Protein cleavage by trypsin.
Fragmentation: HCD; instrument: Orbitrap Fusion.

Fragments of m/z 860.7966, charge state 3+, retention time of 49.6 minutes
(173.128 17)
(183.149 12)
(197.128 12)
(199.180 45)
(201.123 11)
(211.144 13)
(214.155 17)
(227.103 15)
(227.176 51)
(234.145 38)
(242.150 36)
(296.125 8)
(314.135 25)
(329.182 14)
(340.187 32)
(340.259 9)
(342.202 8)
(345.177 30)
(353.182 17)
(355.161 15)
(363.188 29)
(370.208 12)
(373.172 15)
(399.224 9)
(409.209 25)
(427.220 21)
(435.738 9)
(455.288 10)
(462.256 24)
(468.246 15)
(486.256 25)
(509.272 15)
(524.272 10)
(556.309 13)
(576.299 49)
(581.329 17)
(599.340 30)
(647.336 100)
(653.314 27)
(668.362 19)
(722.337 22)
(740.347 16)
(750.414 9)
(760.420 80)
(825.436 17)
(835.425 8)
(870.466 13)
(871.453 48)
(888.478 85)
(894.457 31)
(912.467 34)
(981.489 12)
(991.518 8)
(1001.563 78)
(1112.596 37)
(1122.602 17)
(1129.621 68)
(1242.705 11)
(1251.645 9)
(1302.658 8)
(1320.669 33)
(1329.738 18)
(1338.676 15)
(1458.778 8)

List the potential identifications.
ILLDGSPESPLESIQIQIANVESK 99%

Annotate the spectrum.
- y2, 234.15
- y3, 363.19
- y4, 462.26
- y5, 576.30
- y6, 647.34
- y7, 760.42
- y8, 888.48
- y9, 1001.56
- y10, 1129.62
- y11, 1242.71
- y12, 1329.74
- y13, 1458.78
- y18 2+, 991.52
- b2, 227.18
- b3, 340.26
- b4, 455.29
- b6, 599.34
- b8, 825.44
- b9, 912.47
- b11, 1122.60
- b12, 1251.65
- b13, 1338.68
- y3-H2O, 345.18
- y8-H2O, 870.47
- y8-NH3, 871.45
- y8-H2O 2+, 435.74
- y10-NH3, 1112.60
- y10-H2O 2+, 556.31
- b6-H2O, 581.33
- b9-H2O, 894.46
- b13-H2O, 1320.67
- a2, 199.18
- int. SI-CO, 173.13
- int. PL-CO, 183.15
- int. SI, 201.12
- int. PL, 211.14
- int. IQ-CO, 214.16
- int. PE, 227.10
- int. IQ, 242.15
- int. SPE-H2O, 296.13
- int. SPE, 314.14
- int. SIQ, 329.18
- int. PLE, 340.19
- int. LLD, 342.20
- int. QIQ, 370.21
- int. LDGS, 373.17
- int. LLDG, 399.22
- int. ESPL, 427.22
- int. PESPL, 524.27
- int. PESPLE, 653.31
- int. PLESIQ, 668.36